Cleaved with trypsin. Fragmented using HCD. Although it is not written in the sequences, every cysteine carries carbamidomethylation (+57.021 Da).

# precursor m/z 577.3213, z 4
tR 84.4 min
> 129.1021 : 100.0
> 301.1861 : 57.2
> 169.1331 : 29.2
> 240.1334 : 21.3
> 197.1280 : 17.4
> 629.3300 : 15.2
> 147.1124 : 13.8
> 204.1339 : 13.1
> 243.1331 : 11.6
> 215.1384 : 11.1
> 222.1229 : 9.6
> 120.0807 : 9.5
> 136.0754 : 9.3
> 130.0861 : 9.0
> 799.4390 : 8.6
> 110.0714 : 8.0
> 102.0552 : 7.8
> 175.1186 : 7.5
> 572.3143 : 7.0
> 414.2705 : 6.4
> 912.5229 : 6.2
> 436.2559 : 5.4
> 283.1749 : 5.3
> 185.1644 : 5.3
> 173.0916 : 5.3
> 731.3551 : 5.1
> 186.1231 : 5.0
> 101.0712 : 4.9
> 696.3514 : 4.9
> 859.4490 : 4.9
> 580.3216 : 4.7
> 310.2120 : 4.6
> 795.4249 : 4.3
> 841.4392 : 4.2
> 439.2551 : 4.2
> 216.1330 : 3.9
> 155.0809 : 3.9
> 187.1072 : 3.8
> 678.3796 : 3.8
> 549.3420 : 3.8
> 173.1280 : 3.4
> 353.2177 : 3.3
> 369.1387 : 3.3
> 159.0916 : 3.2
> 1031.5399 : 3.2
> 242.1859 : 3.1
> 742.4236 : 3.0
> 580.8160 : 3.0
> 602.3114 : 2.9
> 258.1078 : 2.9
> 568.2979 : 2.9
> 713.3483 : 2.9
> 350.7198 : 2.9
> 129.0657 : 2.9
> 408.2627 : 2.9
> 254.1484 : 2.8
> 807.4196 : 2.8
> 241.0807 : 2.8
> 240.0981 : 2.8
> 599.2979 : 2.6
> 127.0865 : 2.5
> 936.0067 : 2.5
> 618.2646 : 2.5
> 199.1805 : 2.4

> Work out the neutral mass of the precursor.
That works out to 2305.256 Da: (m/z − 1.00728) × 4.

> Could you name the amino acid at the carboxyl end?
K (lysine).

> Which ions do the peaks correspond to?
147.1124 y1 +K | 204.1339 y2 +G | 301.1861 y3 +P | 414.2705 y4 +I | 350.7198 y7^2+ +ASK | 1031.5399 y10 +ESD | 580.3216 y11^2+ +K | 936.0067 y17^2+ | 240.1334 b2 +(pyro)-QK | 436.2559 b4 +PV | 549.3420 b5 +L | 678.3796 b6 +E | 807.4196 b7 +E | 129.1021 y1-H2O | 130.0861 y1-NH3 | 186.1231 y2-H2O | 187.1072 y2-NH3 | 283.1749 y3-H2O | 222.1229 b2-H2O | 408.2627 a4 | 310.2120 int(PVL) | 439.2551 int(PVLE) | 568.2979 int(PVLEE) | 696.3514 int(PVLEEQ) | 101.0712 Imm-Q | 102.0552 Imm-E

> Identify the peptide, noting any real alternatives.
(pyro)-QKPVLEEQVIKESDASKIPGK, confident, 99%

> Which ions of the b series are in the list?
b2, b4, b5, b6 and b7.

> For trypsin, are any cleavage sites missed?
The sequence shows 2: after K11 and K17.

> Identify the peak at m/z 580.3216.
That's y11^2+ at m/z 580.3216, in other words the last 11 residues (KESDASKIPGK), charge 2+.